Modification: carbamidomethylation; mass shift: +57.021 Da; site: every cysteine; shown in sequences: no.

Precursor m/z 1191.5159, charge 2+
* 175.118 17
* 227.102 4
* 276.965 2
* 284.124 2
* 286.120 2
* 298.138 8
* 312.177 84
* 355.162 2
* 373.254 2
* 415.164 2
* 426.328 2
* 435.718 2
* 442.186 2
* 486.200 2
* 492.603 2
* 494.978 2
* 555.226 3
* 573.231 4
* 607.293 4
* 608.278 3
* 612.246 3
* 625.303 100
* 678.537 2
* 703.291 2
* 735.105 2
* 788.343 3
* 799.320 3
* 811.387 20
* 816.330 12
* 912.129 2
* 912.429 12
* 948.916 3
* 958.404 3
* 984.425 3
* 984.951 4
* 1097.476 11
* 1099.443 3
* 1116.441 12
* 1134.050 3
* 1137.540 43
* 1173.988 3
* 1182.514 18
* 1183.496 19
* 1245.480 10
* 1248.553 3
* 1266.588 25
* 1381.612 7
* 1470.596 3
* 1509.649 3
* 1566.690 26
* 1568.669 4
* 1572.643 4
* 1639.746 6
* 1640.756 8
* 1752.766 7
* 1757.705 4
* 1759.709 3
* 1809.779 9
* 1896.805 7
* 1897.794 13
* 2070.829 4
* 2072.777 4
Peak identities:
  175.118 y1
  227.102 int(PE)
  284.124 int(GPE)
  286.120 b3
  298.138 int(PEA)
  312.177 y2
  355.162 int(EPQ)
  415.164 b4
  486.200 b5
  555.226 b6-H2O
  573.231 b6
  607.293 y5-H2O
  608.278 y5-NH3
  612.246 b7-H2O
  625.303 y5
  788.343 a8
  811.387 y6
  816.330 b8
  912.429 y7
  948.916 y16++
  984.425 y17++
  1097.476 y19++
  1116.441 b11
  1137.540 y9
  1182.514 precursor-H2O++
  1245.480 b12
  1248.553 y10-H2O
  1266.588 y10
  1381.612 y11
  1470.596 b14
  1509.649 y12
  1566.690 y13
  1752.766 y14
  1757.705 b16
  1809.779 y15
  1896.805 y16
  1897.794 y16 isotope
  2070.829 b19
Candidate sequences:
1. MGPEASGWGQDEPQTWPTDHR | near certain, 99%
PTMs: none | Calculated monoisotopic mass: 2381.0131 Da | Mass error: +1.7 ppm | Intensity explained: 85% | Cleavages seen: 16 of 20 | Residues the ladder does not order: M1-G2, P13-Q14, P17-D19

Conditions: The biological material was derived from Homo sapiens. Ions fragmented via HCD.